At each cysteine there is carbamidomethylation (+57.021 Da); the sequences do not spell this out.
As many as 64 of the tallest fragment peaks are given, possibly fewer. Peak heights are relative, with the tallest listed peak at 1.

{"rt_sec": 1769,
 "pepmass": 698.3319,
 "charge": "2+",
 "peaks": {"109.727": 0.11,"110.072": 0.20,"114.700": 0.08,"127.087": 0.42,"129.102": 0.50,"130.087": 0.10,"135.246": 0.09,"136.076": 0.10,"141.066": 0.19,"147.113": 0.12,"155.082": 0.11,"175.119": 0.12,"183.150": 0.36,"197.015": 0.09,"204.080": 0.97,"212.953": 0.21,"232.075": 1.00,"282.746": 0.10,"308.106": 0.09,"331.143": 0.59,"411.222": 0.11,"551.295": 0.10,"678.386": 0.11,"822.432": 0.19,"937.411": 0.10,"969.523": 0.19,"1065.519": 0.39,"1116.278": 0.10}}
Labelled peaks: int GP-CO at 127.087 | y1-H2O at 129.102 | y1-NH3 at 130.087 | imm(Y) at 136.076 | y1 at 147.113 | int GP at 155.082 | a2 at 204.080 | b2 at 232.075 | b3 at 331.143 | y3 at 411.222 | y6 at 678.386 | y8 at 822.432 | y10 at 1065.519
Proposed sequence: CAVNEGSGPITYK
Confidence: 99%
Mods: only the fixed ones
Molecular formula: C59H94N16O21S
Calculated monoisotopic mass: 1394.6500 Da
Precursor error: -0.6 ppm
Explained intensity: 69%
Bond coverage: 6 of 12
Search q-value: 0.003
Protein: Platelet endothelial cell adhesion molecule (PECAM1, P16284)
Location: 523-535
Taxon: Homo sapiens
Neutral mass: 1394.649 Da

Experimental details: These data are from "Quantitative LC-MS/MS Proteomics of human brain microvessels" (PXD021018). The biological source of the sample is Homo sapiens. Sample conditions: material: brain microvessels; extract: tryptic peptides (FASP). Enzyme used for proteolysis: trypsin. Fragmentation: HCD; instrument: Q Exactive HF.